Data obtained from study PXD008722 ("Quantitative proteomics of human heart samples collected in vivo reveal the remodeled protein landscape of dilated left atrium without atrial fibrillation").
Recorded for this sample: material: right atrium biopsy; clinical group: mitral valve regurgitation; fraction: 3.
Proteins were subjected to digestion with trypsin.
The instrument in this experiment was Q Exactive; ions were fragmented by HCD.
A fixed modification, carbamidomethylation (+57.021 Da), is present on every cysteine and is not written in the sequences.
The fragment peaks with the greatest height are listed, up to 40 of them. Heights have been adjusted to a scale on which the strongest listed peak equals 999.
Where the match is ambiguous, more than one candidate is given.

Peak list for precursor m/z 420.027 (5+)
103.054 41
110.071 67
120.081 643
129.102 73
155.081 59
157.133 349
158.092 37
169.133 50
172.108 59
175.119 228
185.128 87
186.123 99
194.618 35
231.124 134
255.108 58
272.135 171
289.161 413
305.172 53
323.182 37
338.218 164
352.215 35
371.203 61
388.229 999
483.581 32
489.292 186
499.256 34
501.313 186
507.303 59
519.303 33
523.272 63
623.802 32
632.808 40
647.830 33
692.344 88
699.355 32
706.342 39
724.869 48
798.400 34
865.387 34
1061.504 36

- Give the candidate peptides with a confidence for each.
  ALGKHPVSCKDTPGFIVNR
Match confidence: 99%

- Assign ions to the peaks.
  {"y1": 175.119, "y2": 289.161, "y3": 388.229, "y3 2+": 194.618, "y4": 501.313, "b2": 185.128, "b5": 507.303, "b7 2+": 352.215, "b12 2+": 647.830, "b14 2+": 724.869, "b14 3+": 483.581, "b15 2+": 798.400, "y1-NH3": 158.092, "y2-NH3": 272.135, "y3-NH3": 371.203, "b5-H2O": 489.292, "a2": 157.133, "internal PG": 155.081, "internal GK": 186.123, "internal GKH": 323.182, "imm H": 110.071, "imm F": 120.081}